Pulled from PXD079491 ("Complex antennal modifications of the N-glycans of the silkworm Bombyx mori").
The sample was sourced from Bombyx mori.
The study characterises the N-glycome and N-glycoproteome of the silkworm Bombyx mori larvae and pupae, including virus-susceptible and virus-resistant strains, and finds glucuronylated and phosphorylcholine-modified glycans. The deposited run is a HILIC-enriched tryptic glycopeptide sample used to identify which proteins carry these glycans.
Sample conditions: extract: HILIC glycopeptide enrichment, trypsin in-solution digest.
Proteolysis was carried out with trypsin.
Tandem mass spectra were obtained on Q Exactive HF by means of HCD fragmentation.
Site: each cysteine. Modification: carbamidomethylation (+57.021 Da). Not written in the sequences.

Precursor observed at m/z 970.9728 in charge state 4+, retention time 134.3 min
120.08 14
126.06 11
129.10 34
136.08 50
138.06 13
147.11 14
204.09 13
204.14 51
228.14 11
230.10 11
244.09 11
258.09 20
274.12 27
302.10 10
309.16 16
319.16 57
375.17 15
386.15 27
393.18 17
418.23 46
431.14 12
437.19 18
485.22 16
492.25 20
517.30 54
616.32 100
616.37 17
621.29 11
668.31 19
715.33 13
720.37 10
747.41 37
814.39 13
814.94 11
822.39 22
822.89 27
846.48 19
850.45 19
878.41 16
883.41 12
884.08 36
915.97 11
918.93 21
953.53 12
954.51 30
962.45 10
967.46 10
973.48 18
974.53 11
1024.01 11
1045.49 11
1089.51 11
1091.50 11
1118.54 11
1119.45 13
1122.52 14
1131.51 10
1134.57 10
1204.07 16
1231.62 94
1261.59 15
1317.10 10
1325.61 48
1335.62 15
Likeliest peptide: YTQVVEKPFHISQAAMDTSTGDNEPCQVMVVVDGK
Assignment confidence: 0.99
Theoretical neutral mass: 3879.8118 Da
Bonds covered: 19 of 34
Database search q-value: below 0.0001
From protein: FK506-binding protein (FKBP45, Q4JI71)
Location: 13-47
Species: Bombyx mori
Residues the ladder does not order: Y1-Q3, V5-E6, K7-A14, S19-D22, N23-E24, C26-Q27
Fragment assignments:
120.08 14 F immonium
126.06 11 none
129.10 34 y(1)-H2O
136.08 50 Y immonium
138.06 13 none
147.11 14 y(1)
204.09 13 none
204.14 51 y(2)
228.14 11 int QV
230.10 11 int PC-CO
244.09 11 int NE
258.09 20 int PC
274.12 27 int AAM
302.10 10 none
309.16 16 none
319.16 57 y(3)
375.17 15 b(3)-H2O
386.15 27 int PCQ
393.18 17 b(3)
418.23 46 y(4)
431.14 12 none
437.19 18 none
485.22 16 int PCQV
492.25 20 b(4)
517.30 54 y(5)
616.32 100 y(11)(2+)
616.37 17 y(6)
621.29 11 none
668.31 19 none
715.33 13 int PCQVMV
720.37 10 b(6)
747.41 37 y(7)
814.39 13 none
814.94 11 b(14)(2+)
822.39 22 none
822.89 27 none
846.48 19 y(8)
850.45 19 b(15)(2+)
878.41 16 none
883.41 12 none
884.08 36 b(24)(3+)
915.97 11 b(16)(2+)
918.93 21 none
953.53 12 none
954.51 30 none
962.45 10 none
967.46 10 none
973.48 18 b(17)(2+)
974.53 11 none
1024.01 11 b(18)(2+)
1045.49 11 b(28)(3+)
1089.51 11 none
1091.50 11 none
1118.54 11 none
1119.45 13 none
1122.52 14 none
1131.51 10 none
1134.57 10 y(10)
1204.07 16 b(22)(2+)
1231.62 94 y(11)
1261.59 15 none
1317.10 10 b(24)-NH3(2+)
1325.61 48 b(24)(2+)
1335.62 15 none